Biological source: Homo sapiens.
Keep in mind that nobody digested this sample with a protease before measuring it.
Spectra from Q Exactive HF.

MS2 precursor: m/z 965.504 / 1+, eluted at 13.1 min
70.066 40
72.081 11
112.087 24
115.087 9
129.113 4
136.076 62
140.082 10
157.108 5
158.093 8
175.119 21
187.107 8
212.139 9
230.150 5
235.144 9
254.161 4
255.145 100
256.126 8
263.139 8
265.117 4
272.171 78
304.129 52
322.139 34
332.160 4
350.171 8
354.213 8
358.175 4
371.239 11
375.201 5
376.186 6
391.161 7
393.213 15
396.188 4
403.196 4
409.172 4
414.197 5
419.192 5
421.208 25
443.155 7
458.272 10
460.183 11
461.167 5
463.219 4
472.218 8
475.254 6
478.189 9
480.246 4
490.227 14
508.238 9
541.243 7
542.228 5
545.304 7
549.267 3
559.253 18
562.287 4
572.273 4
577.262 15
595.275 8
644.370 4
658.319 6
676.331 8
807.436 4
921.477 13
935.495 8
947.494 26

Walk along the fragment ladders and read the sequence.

The precursor ion (m/z 965.504, charge 1+) has a neutral mass of 964.497 Da.

With water plus a proton (19.018) as the starting point, the y ladder from the C-terminus reads:
y1 175.119: +156.101 = R
y2 272.171: +97.052 = P
y3 371.239: +99.068 = V
y4 458.272: +87.033 = S
y5 545.304: +87.032 = S
y6 644.370: +99.066 = V
y7 807.436: +163.066 = Y
Between the last y ion and the whole peptide (MH+): 158.07 = perhaps A + S, or G + T (order unknown)

b ladder, read from the N-terminal end, beginning with a proton (1.007):
b? 322.139: +321.132 = a gap, left open
b? 421.208: +99.069 = V
b? 508.238: +87.030 = S
b? 595.275: +87.037 = S
MH+ less water exceeds the last b ion by 352.22, corresponding to a gap, left open

The steps fix [gap 158.07]YVSSVPR, where a mass stands for residues that they leave open.

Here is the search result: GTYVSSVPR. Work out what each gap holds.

- GT: calculated 158.069, observed 158.07
The peptide's calculated mass is 964.498 Da.

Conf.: near certain
Peak assignments: immonium P = 70.066 | immonium V = 72.081 | immonium R-NH3 = 112.087 | immonium R = 129.113 | immonium Y = 136.076 | y(1)-H2O+ = 157.108 | y(1)+ = 175.119 | int VS = 187.107 | int YV-CO = 235.144 | y(2)-H2O+ = 254.161 | int YV = 263.139 | int TY = 265.117 | y(2)+ = 272.171 | b(3)+ = 322.139 | int YVS-H2O = 332.160 | int YVS = 350.171 | y(3)+ = 371.239 | a(4)+ = 393.213 | b(4)-H2O+ = 403.196 | b(4)+ = 421.208 | y(4)+ = 458.272 | a(5)+ = 480.246 | b(5)-H2O+ = 490.227 | b(5)+ = 508.238 | y(5)+ = 545.304 | b(6)-H2O+ = 577.262 | b(6)+ = 595.275 | y(6)+ = 644.370 | b(7)-H2O+ = 676.331 | y(7)+ = 807.436 | precursor-H2O+ = 947.494